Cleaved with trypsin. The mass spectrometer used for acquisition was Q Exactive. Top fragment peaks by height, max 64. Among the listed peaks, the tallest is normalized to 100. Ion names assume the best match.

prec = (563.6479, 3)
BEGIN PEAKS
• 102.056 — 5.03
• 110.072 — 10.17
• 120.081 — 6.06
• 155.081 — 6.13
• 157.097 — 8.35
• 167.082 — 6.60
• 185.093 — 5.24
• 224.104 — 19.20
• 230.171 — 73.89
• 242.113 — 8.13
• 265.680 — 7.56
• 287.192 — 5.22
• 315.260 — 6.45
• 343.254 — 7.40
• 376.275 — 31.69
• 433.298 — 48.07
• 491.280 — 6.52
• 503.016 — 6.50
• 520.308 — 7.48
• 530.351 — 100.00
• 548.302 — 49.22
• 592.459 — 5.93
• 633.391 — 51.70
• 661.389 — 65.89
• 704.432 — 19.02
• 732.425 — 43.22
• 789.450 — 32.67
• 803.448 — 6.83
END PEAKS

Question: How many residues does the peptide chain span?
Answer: 14 residues in total.

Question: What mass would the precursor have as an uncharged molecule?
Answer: Using (m/z − 1.00728) × 3, the mass is 1687.922 Da.

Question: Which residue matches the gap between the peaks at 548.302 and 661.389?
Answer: Taking the difference yields 113.087, in agreement with leucine or isoleucine (L/I), residue mass 113.084.

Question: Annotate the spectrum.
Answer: y(1) +K(tmt) (376.28) | y(2) +G (433.30) | y(3) +P (530.35) | y(3)^2 (265.68) | y(6) +SGE (803.45) | b(1) +(tmt)-G (287.19) | b(3) +FG (491.28) | b(4) +G (548.30) | b(5) +L (661.39) | b(6) +A (732.43) | b(7) +G (789.45) | a(4) (520.31) | a(5) (633.39) | a(6) (704.43) | GP internal (155.08) | PS-CO internal (157.10) | PS-H2O internal (167.08) | PS internal (185.09) | GPS-H2O internal (224.10) | GPS internal (242.11) | imm(E) (102.06) | imm(F) (120.08) | intact tag (230.17)

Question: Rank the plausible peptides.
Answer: (tmt)-GFGGLAGPSGEPGK(tmt)
Estimated confidence: confident

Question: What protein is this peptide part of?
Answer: Collagen, type I, alpha 1b precursor (col1a1b, Q6PEI9), residues 958 to 971.

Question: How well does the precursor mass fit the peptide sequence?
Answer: Since the calculated m/z is 563.6506, the error works out to -4.8 ppm.

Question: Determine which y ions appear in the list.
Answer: y1, y2, y3 and y6.

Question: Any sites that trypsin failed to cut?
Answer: No.